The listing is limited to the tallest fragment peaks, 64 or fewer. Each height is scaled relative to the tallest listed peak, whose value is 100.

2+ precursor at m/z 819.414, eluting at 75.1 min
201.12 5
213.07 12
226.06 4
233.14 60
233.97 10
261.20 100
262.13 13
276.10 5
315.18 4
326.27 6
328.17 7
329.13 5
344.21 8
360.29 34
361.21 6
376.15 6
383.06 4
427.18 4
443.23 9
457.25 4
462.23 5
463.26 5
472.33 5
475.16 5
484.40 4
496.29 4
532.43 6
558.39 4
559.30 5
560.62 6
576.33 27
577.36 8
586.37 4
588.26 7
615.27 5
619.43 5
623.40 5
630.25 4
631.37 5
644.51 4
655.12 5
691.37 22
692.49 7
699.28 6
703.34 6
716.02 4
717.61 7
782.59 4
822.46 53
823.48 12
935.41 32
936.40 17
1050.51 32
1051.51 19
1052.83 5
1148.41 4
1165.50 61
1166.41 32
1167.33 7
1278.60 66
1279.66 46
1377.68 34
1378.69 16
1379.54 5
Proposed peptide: FLVLDDIMDNSVTR, near certain, 99%
Chemical formula: C71H116N18O24S; Intensity explained: 77%; Bond coverage: 10 of 13; Order taken from the database: F1-L2, S11-V12, T13-R14
What each peak is: 233.14 -> a(2), 261.20 -> b(2), 276.10 -> y(2), 360.29 -> b(3), 361.21 -> b(3) isotope, 462.23 -> y(4), 558.39 -> y(5)-H2O, 559.30 -> y(5)-NH3, 576.33 -> y(5), 577.36 -> y(5) isotope, 588.26 -> b(5), 691.37 -> y(6), 692.49 -> y(6) isotope, 703.34 -> b(6), 822.46 -> y(7), 823.48 -> y(7) isotope, 935.41 -> y(8), 936.40 -> y(8) isotope, 1050.51 -> y(9), 1051.51 -> y(9) isotope, 1148.41 -> y(10)-NH3, 1165.50 -> y(10), 1166.41 -> y(10) isotope, 1278.60 -> y(11), 1279.66 -> y(11) isotope, 1377.68 -> y(12), 1378.69 -> y(12) isotope

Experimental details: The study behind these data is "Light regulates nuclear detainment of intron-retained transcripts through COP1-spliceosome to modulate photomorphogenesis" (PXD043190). The sample was taken from Arabidopsis thaliana. Immunoprecipitation of tagged DCS proteins, on-bead Lys-C/trypsin digestion, StageTip cleanup; Easy-nLC 1200 with a 35 cm C18 column, 75 min gradient; Orbitrap Eclipse DDA with HCD fragmentation and ion-trap MS2. The enzyme used for digestion was trypsin. Fragmentation technique: HCD. Fragment masses are of low resolution, good to about 0.5 m/z.